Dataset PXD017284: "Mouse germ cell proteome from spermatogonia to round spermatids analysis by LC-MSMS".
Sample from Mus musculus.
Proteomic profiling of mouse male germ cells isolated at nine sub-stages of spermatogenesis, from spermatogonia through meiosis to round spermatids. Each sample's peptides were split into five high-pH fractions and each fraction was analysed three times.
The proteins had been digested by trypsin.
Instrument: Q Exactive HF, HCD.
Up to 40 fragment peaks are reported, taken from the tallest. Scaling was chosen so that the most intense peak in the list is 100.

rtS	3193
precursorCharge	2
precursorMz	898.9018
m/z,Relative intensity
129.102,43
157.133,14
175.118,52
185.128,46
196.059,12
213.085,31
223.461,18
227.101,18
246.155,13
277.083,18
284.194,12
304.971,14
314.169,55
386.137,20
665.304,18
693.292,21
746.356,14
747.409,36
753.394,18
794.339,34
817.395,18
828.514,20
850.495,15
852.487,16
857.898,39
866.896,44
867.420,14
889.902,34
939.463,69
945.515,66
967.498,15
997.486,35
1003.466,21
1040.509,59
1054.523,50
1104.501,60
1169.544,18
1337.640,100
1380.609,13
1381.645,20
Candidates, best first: {"C[Pyro-carbamidomethyl]LELGHTGEAGPQAM[Oxidation]AR": "35%"}
Neutral mass: 1795.789 Da
Peak annotations: 939.463 (y10-CH4SO), 1104.501 (y11), 1040.509 (y11-CH4SO), 175.118 (y1), 866.896 (precursor-CH4SO++), 889.902 (precursor-H2O++), 794.339 (b7), 1003.466 (y10), 693.292 (b6), 386.137 (b3), 817.395 (y8), 665.304 (a6), 753.394 (y8-CH4SO), 746.356 (y7), 246.155 (y2)